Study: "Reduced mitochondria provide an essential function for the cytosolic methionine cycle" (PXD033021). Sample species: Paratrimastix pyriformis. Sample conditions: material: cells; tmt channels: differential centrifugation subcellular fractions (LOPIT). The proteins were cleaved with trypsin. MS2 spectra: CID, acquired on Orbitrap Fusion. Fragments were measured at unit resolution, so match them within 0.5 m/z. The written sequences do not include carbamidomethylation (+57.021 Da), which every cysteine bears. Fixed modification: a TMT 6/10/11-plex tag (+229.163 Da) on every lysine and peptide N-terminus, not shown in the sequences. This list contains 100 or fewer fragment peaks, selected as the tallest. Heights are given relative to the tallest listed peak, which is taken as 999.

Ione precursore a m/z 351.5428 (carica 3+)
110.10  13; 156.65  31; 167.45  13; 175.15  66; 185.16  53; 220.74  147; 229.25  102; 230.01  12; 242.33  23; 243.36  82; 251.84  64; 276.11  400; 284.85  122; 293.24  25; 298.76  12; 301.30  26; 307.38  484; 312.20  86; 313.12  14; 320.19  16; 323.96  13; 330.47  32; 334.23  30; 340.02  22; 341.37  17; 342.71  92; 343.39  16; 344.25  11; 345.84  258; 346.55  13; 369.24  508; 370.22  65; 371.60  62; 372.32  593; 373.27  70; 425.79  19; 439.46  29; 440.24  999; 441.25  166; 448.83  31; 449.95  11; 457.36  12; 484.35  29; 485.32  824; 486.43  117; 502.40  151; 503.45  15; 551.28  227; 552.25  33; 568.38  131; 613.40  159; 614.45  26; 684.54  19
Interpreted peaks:
- y2++, 156.65
- y1, 175.15
- y3++, 185.16
- y4++, 220.74
- b3++, 243.36
- y5++, 284.85
- b1, 301.30
- b4++, 307.38
- y2, 312.20
- b5++, 342.71
- parent-H2O+++, 345.84
- y3, 369.24
- y3 isotope, 370.22
- b2, 372.32
- b2 isotope, 373.27
- y4, 440.24
- y4 isotope, 441.25
- b3, 485.32
- b3 isotope, 486.43
- y5-NH3, 551.28
- y5-NH3 isotope, 552.25
- y5, 568.38
- b4, 613.40
- b4 isotope, 614.45
Match: AAIQAGHR
Assignment confidence: firm
Mods: only the fixed ones
Elemental formula: C42[13C]4H78N15[15N]O12
Explained intensity: 81%
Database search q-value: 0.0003
From protein: beta-N-acetylhexosaminidase (PAPYR_883, A0ABQ8UT37)
Organism: Paratrimastix pyriformis
Neutral mass: 1051.607 Da